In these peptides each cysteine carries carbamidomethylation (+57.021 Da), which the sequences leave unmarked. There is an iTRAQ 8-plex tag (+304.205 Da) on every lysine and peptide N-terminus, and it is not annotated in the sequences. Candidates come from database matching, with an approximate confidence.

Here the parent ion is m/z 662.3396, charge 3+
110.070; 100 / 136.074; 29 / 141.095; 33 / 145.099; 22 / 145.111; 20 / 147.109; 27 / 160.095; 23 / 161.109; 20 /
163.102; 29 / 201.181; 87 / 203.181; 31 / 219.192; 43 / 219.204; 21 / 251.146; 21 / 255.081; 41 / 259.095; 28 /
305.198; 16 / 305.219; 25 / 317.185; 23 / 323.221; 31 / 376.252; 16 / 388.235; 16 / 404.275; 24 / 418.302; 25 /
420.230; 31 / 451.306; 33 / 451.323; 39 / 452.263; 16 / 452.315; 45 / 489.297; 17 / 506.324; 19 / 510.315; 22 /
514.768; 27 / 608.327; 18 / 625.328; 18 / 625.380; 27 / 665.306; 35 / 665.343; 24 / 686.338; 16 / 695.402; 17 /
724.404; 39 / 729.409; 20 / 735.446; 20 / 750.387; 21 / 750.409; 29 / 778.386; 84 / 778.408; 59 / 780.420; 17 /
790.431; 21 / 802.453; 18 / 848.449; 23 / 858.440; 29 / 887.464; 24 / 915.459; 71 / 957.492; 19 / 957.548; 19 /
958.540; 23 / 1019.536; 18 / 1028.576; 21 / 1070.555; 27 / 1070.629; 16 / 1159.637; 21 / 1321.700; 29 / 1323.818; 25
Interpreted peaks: 110.070 = imm H, 136.074 = imm Y, 420.230 = b1, 451.323 = y1, 514.768 = b7++, 665.306 = b4, 686.338 = b10++, 729.409 = y3, 750.409 = a5, 778.408 = b5, 858.440 = y4, 887.464 = a6, 915.459 = b6, 957.492 = y5, 1028.576 = b7, 1070.629 = y6
Possible peptides: {"DGMGLHLVEDYK": "99%"}
Mods: only the fixed ones | Calculated mass: 1984.0549 Da | Explained intensity: 31% | Bond coverage: 9 of 11 | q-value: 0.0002 | Measured neutral mass: 1983.997 Da | Order not fixed by the main ion series: G2-G4

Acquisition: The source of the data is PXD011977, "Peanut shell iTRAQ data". Taxon: Arachis hypogaea. Sample details: run type: fraction series; material: shell; extract: high-pH reversed-phase peptide fraction; itraq channels: mixed treatment conditions. Digestion: trypsin. The mass spectrometer was TripleTOF 5600.